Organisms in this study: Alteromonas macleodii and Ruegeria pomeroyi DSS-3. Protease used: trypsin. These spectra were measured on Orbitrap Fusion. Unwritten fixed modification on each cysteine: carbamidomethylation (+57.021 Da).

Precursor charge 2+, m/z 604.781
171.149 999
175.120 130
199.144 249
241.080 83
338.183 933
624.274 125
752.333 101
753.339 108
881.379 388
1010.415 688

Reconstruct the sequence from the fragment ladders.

For precursor m/z 604.781 and charge 2+: neutral mass 1207.547 Da.

Start at 19.018 (water plus a proton) and follow the y series from the C-terminus:
y1 175.120: +156.102 = R
y2 338.183: +163.063 = Y
y ion 624.274: +286.091 = unidentified residues
y ion 752.333: +128.059 = Q
y ion 881.379: +129.046 = E
y ion 1010.415: +129.036 = E
Beyond the last y ion, up to the whole peptide (MH+): 198.14 = possibly V + V

Reading, N- to C-terminus: {198.14}EEQ{286.091}YR (unresolved stretches are given as masses).

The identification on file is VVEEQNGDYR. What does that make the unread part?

198.14 Da is VV, whose residues add up to 198.137.
286.091 Da is NGD, whose residues add up to 286.091.
The peptide's calculated mass is 1207.547 Da.

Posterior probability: 99%
Matched peaks:
- y_1, 175.120
- y_2, 338.183
- y_5, 624.274
- y_6, 752.333
- y_7, 881.379
- y_8, 1010.415
- b_2, 199.144
- a_2, 171.149